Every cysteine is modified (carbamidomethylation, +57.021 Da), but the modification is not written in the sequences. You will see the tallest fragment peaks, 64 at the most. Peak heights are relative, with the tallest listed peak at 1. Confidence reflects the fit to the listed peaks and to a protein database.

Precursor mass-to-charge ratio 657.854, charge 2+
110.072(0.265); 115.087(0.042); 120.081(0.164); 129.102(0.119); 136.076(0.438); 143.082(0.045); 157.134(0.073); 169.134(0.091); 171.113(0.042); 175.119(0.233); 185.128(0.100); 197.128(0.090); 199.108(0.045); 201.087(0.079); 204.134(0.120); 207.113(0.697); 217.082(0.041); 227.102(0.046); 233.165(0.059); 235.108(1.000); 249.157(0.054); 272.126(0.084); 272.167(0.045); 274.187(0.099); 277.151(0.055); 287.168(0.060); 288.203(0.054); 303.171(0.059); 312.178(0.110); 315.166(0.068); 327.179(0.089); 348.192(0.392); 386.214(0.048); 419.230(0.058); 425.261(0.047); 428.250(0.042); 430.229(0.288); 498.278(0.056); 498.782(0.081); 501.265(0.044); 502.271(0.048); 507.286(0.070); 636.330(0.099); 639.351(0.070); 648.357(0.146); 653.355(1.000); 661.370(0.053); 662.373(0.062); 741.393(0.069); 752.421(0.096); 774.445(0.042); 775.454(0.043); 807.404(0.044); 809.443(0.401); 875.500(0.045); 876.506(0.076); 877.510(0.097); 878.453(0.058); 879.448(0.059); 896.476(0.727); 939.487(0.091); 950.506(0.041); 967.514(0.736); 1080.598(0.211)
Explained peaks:
  175.119 y(1) +R
  288.203 y(2) +L
  425.261 y(3) +H
  653.355 y(5) +PM
  752.421 y(6) +V
  809.443 y(7) +G
  896.476 y(8) +S
  967.514 y(9) +A
  1080.598 y(10) +L
  235.108 b(2) +AY
  348.192 b(3) +L
  419.230 b(4) +A
  636.330 y(5)-NH3
  879.448 y(8)-NH3
  741.393 b(8)-H2O
  207.113 a(2)
  157.134 internal-LA-CO
  169.134 internal-VP-CO
  185.128 internal-LA
  197.128 internal-VP
  315.166 internal-ASGV
  110.072 H immonium
  136.076 Y immonium
Leading candidate: AYLASGVPMHLR
Conf.: 99%
Molecular formula: C59H95N17O15S | Explained intensity: 70% | Backbone bonds with an ion: 9 of 11 | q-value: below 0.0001 | Source protein: Methyltransferase (FRAAL4831, Q0RGB6) | Position in protein: 217-228 | Organism: Frankia alni | Neutral mass: 1313.693 Da | Order not fixed by the main ion series: A1-Y2, P8-M9

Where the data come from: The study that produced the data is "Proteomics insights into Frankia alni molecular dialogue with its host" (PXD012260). Derived from Frankia alni ACN14a. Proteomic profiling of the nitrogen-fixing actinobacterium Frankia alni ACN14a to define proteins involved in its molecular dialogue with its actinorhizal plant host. Conditions of this sample: strain: ACN14a. Enzymatic digestion was performed using trypsin. Source instrument: Q Exactive.